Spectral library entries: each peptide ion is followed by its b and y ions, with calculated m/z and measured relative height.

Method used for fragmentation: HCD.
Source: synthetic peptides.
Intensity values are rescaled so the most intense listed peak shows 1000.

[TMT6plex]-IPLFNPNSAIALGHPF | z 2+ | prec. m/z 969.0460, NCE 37
166.09[20] [y1]
263.14[620] [y2]
343.25[1000] [b1]
400.20[100] [y3]
440.31[40] [b2]
457.22[80] [y4]
553.39[180] [b3]
570.30[70] [y5]
641.34[80] [y6]
700.46[240] [b4]
754.42[40] [y7]
814.50[820] [b5]
825.46[20] [y8]
912.49[30] [y9]
1112.63[80] [b8]
1123.59[90] [y11]
1183.67[240] [b9]
1237.63[30] [y12]
1296.75[120] [b10]
1367.79[130] [b11]
1480.87[70] [b12]
1537.89[120] [b13]
1594.84[70] [y15]

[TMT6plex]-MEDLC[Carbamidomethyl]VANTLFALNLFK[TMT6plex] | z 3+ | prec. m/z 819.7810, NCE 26
376.28[921] [y1]
523.34[1000] [y2]
636.43[342] [y3]
750.47[868] [y4]
863.56[263] [y5]
878.39[210] [b5]
934.59[263] [y6]
977.46[210] [b6]
1048.50[210] [b7]
1081.66[210] [y7]

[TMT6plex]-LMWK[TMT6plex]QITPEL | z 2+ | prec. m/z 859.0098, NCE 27
343.25[80] [b1]
358.20[210] [y3]
459.24[70] [y4]
474.29[40] [b2]
573.35[80] [b5++]
629.89[260] [b6++]
660.37[20] [b3]
680.41[1000] [b7++]
793.46[240] [b9++]
1017.63[10] [b4]
1057.65[20] [y7]
1145.69[20] [b5]
1243.72[20] [y8]
1258.77[30] [b6]
1359.82[80] [b7]
1374.77[20] [y9]

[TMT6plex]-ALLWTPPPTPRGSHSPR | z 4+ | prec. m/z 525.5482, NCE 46
175.12[320] [y1]
272.17[110] [y2]
301.21[690] [b1]
359.20[100] [y3]
396.88[60] [y11+++]
414.29[1000] [b2]
447.24[100] [y8++]
496.26[50] [y4]
497.76[70] [y9++]
527.38[950] [b3]
546.29[360] [y10++]
594.82[450] [y11++]
640.32[120] [y6]
643.34[250] [y12++]
713.45[140] [b4]

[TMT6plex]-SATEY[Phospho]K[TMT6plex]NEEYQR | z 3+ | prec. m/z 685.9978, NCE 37
175.12[1000] [y1]
303.18[180] [y2]
317.20[330] [b1]
388.24[270] [b2]
466.24[560] [y3]
489.29[170] [b3]
595.28[330] [y4]
598.32[50] [y7++]
609.81[120] [b6++]
618.33[350] [b4]
666.83[200] [b7++]
719.83[90] [y8++]
724.33[100] [y5]
731.35[260] [b8++]
784.35[50] [y9++]
795.88[360] [b9++]
834.88[90] [y10++]
838.37[120] [y6]
870.40[50] [y11++]
877.41[180] [b10++]
941.44[530] [b11++]

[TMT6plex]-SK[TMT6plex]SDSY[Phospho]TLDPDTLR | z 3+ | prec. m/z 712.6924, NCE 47
175.12[650] [y1]
288.20[90] [y2]
301.17[10] [y5++]
317.20[100] [b1]
337.73[30] [b2++]
381.25[20] [b3++]
389.25[710] [y3]
438.76[430] [b4++]
482.28[130] [b5++]
504.28[40] [y4]
601.33[1000] [y5]
603.79[50] [b6++]
654.32[20] [b7++]
710.86[10] [b8++]
716.36[20] [y6]
768.37[50] [b9++]
876.52[30] [b4]

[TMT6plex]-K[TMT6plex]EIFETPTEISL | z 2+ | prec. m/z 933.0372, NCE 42
132.10[90] [y1]
219.13[194] [y2]
587.43[239] [b1]
603.86[1000] [b6++]
652.39[119] [b7++]
702.91[224] [b8++]
716.47[523] [b2]
767.43[90] [b9++]
829.55[269] [b3]
976.62[209] [b4]
1105.67[388] [b5]
1206.71[179] [b6]
1404.81[15] [b8]

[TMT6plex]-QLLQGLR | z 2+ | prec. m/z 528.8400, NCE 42
175.12[1000] [y1]
288.20[40] [y2]
345.22[90] [y3]
358.23[680] [b1]
471.31[720] [b2]
473.28[80] [y4]
584.40[470] [b3]
586.37[130] [y5]
699.45[210] [y6]
712.46[210] [b4]
769.48[290] [b5]

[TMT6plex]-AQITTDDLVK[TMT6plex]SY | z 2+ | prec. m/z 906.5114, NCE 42
301.21[600] [b1]
429.27[1000] [b2]
542.35[260] [b3]
626.37[250] [y3]
643.40[140] [b4]
725.44[90] [y4]
744.45[40] [b5]
772.46[30] [b10++]
838.52[90] [y5]
859.47[140] [b6]
953.55[50] [y6]
974.50[430] [b7]
1068.58[20] [y7]
1087.58[110] [b8]
1169.63[30] [y8]
1186.65[50] [b9]
1270.67[30] [y9]
1383.76[10] [y10]

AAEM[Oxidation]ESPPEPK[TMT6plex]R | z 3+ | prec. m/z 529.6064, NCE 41
143.08[440] [b2]
175.12[320] [y1]
272.12[220] [b3]
315.22[350] [y3++]
379.74[50] [y4++]
428.27[300] [y5++]
476.79[1000] [y6++]
520.31[630] [y7++]
584.83[390] [y8++]
629.43[80] [y3]
658.35[60] [y9++]
855.52[150] [y5]
952.58[80] [y6]
1039.61[40] [y7]

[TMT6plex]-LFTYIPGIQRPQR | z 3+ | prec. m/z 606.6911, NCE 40
175.12[660] [y1]
342.70[20] [y5++]
343.25[470] [b1]
400.23[310] [y3]
476.28[320] [y8++]
490.32[320] [b2]
532.82[50] [y9++]
591.37[1000] [b3]
614.35[80] [y10++]
664.88[110] [y11++]
684.39[30] [y5]
738.41[240] [y12++]
754.43[710] [b4]
854.50[60] [y7]
867.52[190] [b5]
951.55[450] [y8]
1021.59[40] [b7]
1064.63[50] [y9]
1227.70[30] [y10]

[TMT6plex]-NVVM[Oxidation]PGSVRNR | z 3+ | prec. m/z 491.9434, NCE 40
175.12[240] [y1]
272.67[50] [y4++]
289.16[120] [y2]
316.19[10] [y5++]
344.21[490] [b1]
344.70[20] [y6++]
393.22[250] [y7++]
443.28[1000] [b2]
516.27[10] [y9++]
542.35[450] [b3]
631.36[30] [y5]
688.38[30] [y6]
689.39[50] [b4]
785.44[120] [y7]
786.44[130] [b5]

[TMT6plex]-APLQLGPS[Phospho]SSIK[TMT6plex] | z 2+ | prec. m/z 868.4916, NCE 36
301.21[1000] [b1]
376.28[940] [y1]
398.26[180] [b2]
489.36[230] [y2]
511.34[240] [b3]
576.39[150] [y3]
639.40[560] [b4]
663.42[260] [y4]
752.49[180] [b5]
809.51[130] [b6]